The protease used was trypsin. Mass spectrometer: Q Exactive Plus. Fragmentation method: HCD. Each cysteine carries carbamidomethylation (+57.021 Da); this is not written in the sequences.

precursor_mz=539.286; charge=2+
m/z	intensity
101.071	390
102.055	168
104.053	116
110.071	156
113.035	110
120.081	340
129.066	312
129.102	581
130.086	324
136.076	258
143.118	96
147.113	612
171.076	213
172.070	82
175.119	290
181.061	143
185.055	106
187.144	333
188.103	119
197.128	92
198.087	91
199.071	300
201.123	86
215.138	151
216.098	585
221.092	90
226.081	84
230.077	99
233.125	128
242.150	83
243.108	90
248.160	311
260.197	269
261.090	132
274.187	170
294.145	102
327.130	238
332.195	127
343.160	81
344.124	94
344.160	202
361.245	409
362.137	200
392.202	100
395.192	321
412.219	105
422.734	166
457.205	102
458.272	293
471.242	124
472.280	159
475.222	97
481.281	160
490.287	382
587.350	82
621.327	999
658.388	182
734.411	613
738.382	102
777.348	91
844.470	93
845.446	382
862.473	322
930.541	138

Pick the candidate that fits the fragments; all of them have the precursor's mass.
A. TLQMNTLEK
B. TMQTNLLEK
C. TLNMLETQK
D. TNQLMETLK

The answer is D.

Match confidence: very strong, 99%
Matched peaks: 101.071 is imm(Q), 102.055 is imm(E), 104.053 is imm(M), 129.102 is y1-H2O, 130.086 is y1-NH3, 147.113 is y1, 187.144 is internal TL-CO, 188.103 is a2, 197.128 is internal TL-H2O, 198.087 is b2-H2O, 199.071 is b2-NH3, 215.138 is internal TL, 216.098 is b2, 242.150 is internal QL, 243.108 is internal NQ, 260.197 is y2, 261.090 is internal ME, 327.130 is b3-NH3, 344.124 is internal MET-H2O, 344.160 is b3, 361.245 is y3, 362.137 is internal MET, 422.734 is y7-H2O++, 472.280 is y4-H2O, 475.222 is internal LMET, 490.287 is y4, 621.327 is y5, 734.411 is y6, 845.446 is y7-NH3, 862.473 is y7